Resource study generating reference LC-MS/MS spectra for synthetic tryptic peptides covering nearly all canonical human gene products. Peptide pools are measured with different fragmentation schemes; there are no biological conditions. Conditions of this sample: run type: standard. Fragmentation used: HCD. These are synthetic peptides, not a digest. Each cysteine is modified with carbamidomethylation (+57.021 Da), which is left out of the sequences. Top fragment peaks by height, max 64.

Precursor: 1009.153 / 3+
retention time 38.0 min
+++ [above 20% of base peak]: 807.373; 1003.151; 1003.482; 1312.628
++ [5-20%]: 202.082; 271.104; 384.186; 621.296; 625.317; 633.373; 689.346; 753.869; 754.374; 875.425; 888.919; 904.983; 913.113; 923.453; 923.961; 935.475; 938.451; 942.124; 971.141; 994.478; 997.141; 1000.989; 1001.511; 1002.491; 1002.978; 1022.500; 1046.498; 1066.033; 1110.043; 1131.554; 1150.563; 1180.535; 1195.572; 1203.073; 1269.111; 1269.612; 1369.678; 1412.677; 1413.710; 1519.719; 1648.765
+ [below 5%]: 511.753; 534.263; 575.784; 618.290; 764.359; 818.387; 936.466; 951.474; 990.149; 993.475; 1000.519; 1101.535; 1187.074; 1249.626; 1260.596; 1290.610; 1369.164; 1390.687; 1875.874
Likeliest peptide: NSSLSFQMERPLEEQVQSKWSSSQGR (secure, 99%)
Formula: C127H201N39O45S
Calculated monoisotopic mass: 3024.4359 Da
Explained intensity: 86%
Backbone bonds with an ion: 20 of 25
Explained peaks: {"202.082": "b2", "271.104": "b3-H2O", "384.186": "b4-H2O", "511.753": "y9++", "534.263": "y5", "575.784": "y10++", "618.290": "b6-H2O", "621.296": "y6", "625.317": "y11++", "689.346": "y12++", "753.869": "y13++", "754.374": "y13++ M+1", "764.359": "b7", "807.373": "y7", "818.387": "y14++", "888.919": "b15++", "913.113": "y23+++", "923.453": "y16++", "923.961": "y16++ M+1", "935.475": "y8", "938.451": "b16++", "942.124": "y24+++", "971.141": "y25+++", "993.475": "b17-H2O++", "1001.511": "y17++", "1002.491": "b17++", "1003.151": "precursor-H2O+++", "1003.482": "precursor-NH3+++", "1022.500": "y9", "1066.033": "y18++", "1101.535": "b19-NH3++", "1110.043": "b19++", "1131.554": "y19++", "1150.563": "y10", "1180.535": "b10", "1187.074": "y20-NH3++", "1195.572": "y20++", "1203.073": "b20++", "1249.626": "y11", "1260.596": "y21-NH3++", "1269.111": "y21++", "1269.612": "y21++ M+1", "1312.628": "y22++", "1369.164": "y23++", "1390.687": "b12", "1412.677": "y24++", "1519.719": "b13", "1648.765": "b14", "1875.874": "b16"}